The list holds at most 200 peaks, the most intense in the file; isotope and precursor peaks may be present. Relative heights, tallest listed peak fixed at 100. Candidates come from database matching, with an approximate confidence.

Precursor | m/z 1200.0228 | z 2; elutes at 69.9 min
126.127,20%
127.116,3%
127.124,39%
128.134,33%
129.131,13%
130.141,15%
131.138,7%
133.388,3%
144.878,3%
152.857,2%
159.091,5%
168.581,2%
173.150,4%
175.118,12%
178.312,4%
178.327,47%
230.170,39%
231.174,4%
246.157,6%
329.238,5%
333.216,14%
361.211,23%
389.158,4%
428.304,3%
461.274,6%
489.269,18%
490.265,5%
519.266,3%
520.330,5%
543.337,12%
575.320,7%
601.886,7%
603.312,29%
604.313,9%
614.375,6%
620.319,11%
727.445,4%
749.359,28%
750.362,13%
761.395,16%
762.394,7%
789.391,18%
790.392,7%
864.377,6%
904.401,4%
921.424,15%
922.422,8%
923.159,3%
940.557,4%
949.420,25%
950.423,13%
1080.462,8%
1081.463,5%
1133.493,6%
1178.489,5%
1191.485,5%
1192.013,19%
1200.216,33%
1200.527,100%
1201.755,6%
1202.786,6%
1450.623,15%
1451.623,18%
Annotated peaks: {"175.118": "y1 +R", "246.157": "y2 +A", "519.266": "y4 +LC(+57.02)", "620.319": "y5 +T", "749.359": "y6 +E", "1080.462": "y9 +SED", "1450.623": "y12 +PSW", "361.211": "b1 +(+229.16)-M", "489.269": "b2 +Q", "603.312": "b3 +N", "789.391": "b4 +W", "949.420": "b5 +C(+57.02)", "389.158": "y3-NH3", "333.216": "a1", "461.274": "a2", "575.320": "a3", "761.395": "a4", "921.424": "a5", "159.091": "imm(W)", "230.170": "whole tag", "126.127": "tag reporter", "127.124": "tag reporter", "128.134": "tag reporter", "129.131": "tag reporter", "130.141": "tag reporter", "131.138": "tag reporter", "231.174": "whole tag isotope", "604.313": "b3 isotope", "750.362": "y6 isotope", "762.394": "a4 isotope", "790.392": "b4 isotope", "922.422": "a5 isotope", "950.423": "b5 isotope", "1081.463": "y9 isotope", "1451.623": "y12 isotope"}
Sequence: (+229.16)-MQNWC(+57.02)PSWSEDETLC(+57.02)AR
How sure: 99%
Mods: a TMT 6/10/11-plex tag on the N-terminus, carbamidomethylation on C5 and carbamidomethylation on C15
Chemical formula: C98[13C]4H152N27[15N]O33S3
Theoretical neutral mass: 2398.0343 Da
Precursor mass error: -1.4 ppm
Cleavages seen: 11 of 16
Protein: Eukaryotic translation initiation factor 2A (EIF2A, Q9BY44)
Precursor neutral mass: 2398.031 Da
Residues whose order the peaks leave open: P6-W8, S9-D11, L14-C15

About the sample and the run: The material is from Homo sapiens. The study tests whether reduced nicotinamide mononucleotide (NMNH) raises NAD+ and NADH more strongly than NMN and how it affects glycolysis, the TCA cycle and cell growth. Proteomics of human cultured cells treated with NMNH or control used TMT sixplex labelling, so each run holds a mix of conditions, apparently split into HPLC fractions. Recorded for this sample: material: cultured cells. Enzyme: trypsin. These are HCD spectra acquired on Orbitrap Fusion Lumos.